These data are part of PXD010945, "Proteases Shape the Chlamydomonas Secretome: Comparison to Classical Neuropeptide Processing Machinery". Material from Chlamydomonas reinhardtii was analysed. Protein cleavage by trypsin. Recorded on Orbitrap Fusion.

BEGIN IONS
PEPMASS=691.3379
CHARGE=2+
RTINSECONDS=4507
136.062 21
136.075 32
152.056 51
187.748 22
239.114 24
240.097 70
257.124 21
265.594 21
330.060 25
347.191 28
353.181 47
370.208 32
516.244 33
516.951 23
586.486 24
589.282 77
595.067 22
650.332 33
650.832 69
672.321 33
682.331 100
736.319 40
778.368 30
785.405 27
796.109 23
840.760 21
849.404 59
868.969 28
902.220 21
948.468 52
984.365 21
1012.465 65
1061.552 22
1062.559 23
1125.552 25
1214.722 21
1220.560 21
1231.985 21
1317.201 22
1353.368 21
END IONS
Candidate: QQLYLM(+15.99)GGWNR [99%]
PTMs: oxidation on M6
Elemental formula: C61H92N18O17S
Calculated monoisotopic mass: 1380.6609 Da
Precursor error: +0.3 ppm
Backbone bonds with an ion: 5 of 10
Neutral mass: 1380.661 Da
Fragment matches:
682.331	precursor-H2O 2+
589.282	y5
240.097	b2-NH3
1012.465	y8
849.404	y7
948.468	y8-CH4SO
353.181	b3-NH3
736.319	y6
672.321	y6-CH4SO
516.244	b4-NH3
370.208	b3
136.075	immonium Y
785.405	y7-CH4SO
1125.552	y9
239.114	b2-H2O
1062.559	y9-CH4SO M+1
1061.552	y9-CH4SO
257.124	b2